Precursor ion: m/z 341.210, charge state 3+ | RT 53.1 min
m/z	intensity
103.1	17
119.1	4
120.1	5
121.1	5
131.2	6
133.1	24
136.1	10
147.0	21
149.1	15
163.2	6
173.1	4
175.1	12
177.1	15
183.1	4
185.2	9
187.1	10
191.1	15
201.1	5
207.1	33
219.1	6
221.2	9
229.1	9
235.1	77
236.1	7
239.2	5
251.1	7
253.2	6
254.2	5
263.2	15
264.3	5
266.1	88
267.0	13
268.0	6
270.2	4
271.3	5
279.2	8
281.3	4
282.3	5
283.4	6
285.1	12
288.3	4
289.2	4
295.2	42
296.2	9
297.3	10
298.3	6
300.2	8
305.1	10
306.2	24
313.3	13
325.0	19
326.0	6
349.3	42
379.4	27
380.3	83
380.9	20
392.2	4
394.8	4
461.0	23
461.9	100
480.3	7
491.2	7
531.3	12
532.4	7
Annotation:
* 136.1 = imm Y
* 185.2 = y1
* 235.1 = a2
* 263.2 = b2
* 266.1 = y4++
* 380.3 = y6++
* 461.9 = y7++
* 491.2 = b4
* 531.3 = y4
Peptide matches:
- VYIDPLK(+8)R(+10) 85%
Mods: a heavy SILAC label on K7 and a heavy SILAC label on R8
Molecular formula: C35[13C]12H78N6[15N]6O12
Calculated mass: 1020.6087 Da
Explained intensity: 40%
Backbone bonds with an ion: 4 of 7
Residues the ladder does not order: I3-D4, P5-K7

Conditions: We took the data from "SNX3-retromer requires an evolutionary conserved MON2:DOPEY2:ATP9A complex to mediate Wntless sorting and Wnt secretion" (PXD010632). The specimen is from Homo sapiens. Experimental condition: strain: RPE-1; material: cell lysate; extract: GFP nanotrap immunoprecipitation; silac channels: GFP (light), GFP-SNX3 (medium), GFP-SNX12 (heavy). Protein cleavage by trypsin. Note that the data were acquired on LTQ Orbitrap Velos with CID fragmentation. MS2 resolution: low (0.5 m/z tolerance).